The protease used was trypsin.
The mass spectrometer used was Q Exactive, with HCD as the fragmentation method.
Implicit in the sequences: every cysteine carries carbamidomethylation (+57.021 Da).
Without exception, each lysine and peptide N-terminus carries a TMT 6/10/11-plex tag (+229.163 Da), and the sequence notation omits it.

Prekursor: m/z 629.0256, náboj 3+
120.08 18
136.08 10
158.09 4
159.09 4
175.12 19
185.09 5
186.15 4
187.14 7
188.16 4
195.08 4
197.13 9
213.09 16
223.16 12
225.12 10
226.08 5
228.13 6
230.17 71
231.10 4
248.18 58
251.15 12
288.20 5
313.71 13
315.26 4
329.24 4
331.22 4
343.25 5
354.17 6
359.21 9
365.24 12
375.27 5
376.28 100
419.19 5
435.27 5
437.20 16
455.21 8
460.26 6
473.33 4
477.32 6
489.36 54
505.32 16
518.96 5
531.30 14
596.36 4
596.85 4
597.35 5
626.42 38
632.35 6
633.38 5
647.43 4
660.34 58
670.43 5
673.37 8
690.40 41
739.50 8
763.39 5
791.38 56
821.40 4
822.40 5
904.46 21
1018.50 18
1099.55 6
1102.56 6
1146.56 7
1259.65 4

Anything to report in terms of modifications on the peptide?
No reportable modification.

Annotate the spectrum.
376.28 (y1), 489.36 (y2), 626.42 (y3), 313.71 (y3++), 739.50 (y4), 359.21 (b1), 460.26 (b2), 531.30 (b3), 660.34 (b4), 791.38 (b5), 904.46 (b6), 1018.50 (b7), 1146.56 (b8), 1259.65 (b9), 331.22 (a1), 632.35 (a4), 763.39 (a5), 223.16 (internal LH-CO), 228.13 (internal LN), 251.15 (internal LH), 230.17 (tag ion)

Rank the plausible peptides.
ETAEMLNQLHIK (firm, 99%)

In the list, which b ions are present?
b1, b2, b3, b4, b5, b6, b7, b8 and b9.

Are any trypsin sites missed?
Missed cleavages: none.